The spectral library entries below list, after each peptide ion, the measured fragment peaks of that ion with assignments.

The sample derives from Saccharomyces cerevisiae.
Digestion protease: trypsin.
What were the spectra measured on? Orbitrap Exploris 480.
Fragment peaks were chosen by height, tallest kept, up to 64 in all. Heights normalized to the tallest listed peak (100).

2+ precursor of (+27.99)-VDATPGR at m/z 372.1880
100.076	16	a1
101.071	3	?
102.055	3	?
110.061	3	?
110.071	5	?
115.087	3	?
120.081	4	?
127.086	5	?
128.071	4	b1
129.055	4	?
129.102	23	?
130.087	10	?
136.076	12	?
147.113	9	?
157.133	9	?
159.077	7	?
165.100	8	?
169.134	3	?
173.092	5	int. AT
175.119	38	y1
185.165	8	?
187.108	3	?
197.129	4	?
201.125	3	?
206.620	8	y4-18^2
220.617	5	?
225.087	6	b2-18
226.120	3	?
232.141	6	y2
240.134	3	?
242.113	4	?
243.097	36	b2
258.186	4	?
271.861	3	?
285.011	10	?
286.011	30	?
286.140	11	a3
288.118	4	int. DAT
299.651	7	y6-18^2
311.183	3	y3-18
312.166	18	y3-17
314.133	14	b3
329.193	100	y3
339.188	4	?
351.168	8	?
356.070	37	?
363.183	7	parent-18^2
369.178	4	?
386.216	14	?
430.241	52	y4
440.232	5	?
483.268	23	y5-18
487.301	6	?
498.343	4	?
501.275	35	y5
532.275	5	?
582.302	7	?
598.298	10	y6-18
608.276	6	?
614.407	4	?
615.391	3	?
616.309	7	y6
626.292	8	?
627.384	4	?
Conf.: 90%